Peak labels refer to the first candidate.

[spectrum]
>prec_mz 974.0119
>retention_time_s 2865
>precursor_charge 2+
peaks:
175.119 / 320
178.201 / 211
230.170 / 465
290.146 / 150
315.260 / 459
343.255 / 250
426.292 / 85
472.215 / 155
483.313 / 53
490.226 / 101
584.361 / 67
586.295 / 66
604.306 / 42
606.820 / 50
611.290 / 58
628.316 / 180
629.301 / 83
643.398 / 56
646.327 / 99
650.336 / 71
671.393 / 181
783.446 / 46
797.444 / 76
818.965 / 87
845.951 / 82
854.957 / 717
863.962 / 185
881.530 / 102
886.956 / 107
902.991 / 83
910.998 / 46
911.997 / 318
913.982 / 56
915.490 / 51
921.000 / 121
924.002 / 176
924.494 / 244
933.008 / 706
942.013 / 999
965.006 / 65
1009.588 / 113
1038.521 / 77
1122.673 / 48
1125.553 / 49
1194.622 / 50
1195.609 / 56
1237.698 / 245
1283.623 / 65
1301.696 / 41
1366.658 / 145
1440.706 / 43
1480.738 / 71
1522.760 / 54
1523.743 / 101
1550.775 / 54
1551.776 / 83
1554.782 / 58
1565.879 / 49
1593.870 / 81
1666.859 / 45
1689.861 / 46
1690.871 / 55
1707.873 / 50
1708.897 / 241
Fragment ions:
175.12,y1
290.15,y2
490.23,y4
646.33,y5
606.82,y10^2+
650.34,y11^2+
343.26,b1
1301.70,b10
886.96,b14^2+
472.22,y4-18
628.32,y5-18
629.30,y5-17
1194.62,y10-18
1195.61,y10-17
1440.71,y13-17
426.29,b2-64
483.31,b3-64
584.36,b4-64
671.39,b5-64
881.53,b7-64
1009.59,b8-64
1122.67,b9-64
1237.70,b10-64
1593.87,b13-64
1708.90,b14-64
315.26,a1
942.01,parent-64^2+
965.01,parent-18^2+
230.17,tag ion
Rank 1: [TMT6plex]-IM[Oxidation]GTSPLQIDRAEDR, probability 99%
Mods: a TMT 6/10/11-plex tag on the N-terminus and oxidation on M2; Molecular formula: C78[13C]4H140N23[15N]O28S; Monoisotopic mass: 1946.0094 Da; Mass error: -0.1 ppm; Backbone bonds with an ion: 7 of 14; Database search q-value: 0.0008; Protein match: Carbamoyl-phosphate synthase [ammonia], mitochondrial (Cps1, Q8C196); Position in protein: 1075-1089; Protein's organism: Mus musculus; Residues the ladder does not order: M2-T4, P6-D10, A12-E13

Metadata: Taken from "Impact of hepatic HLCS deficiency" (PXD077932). Sample organism: Mus musculus. Sample conditions: run type: fraction series; material: liver; genotype: Hlcs floxed; time: 24 h fasted; tmt mix: eGFP-injected control and iCre-injected Hlcs liver knockout; fraction: 13. Proteins were proteolysed with trypsin. MS instrument: Orbitrap Fusion Lumos | fragmentation: HCD.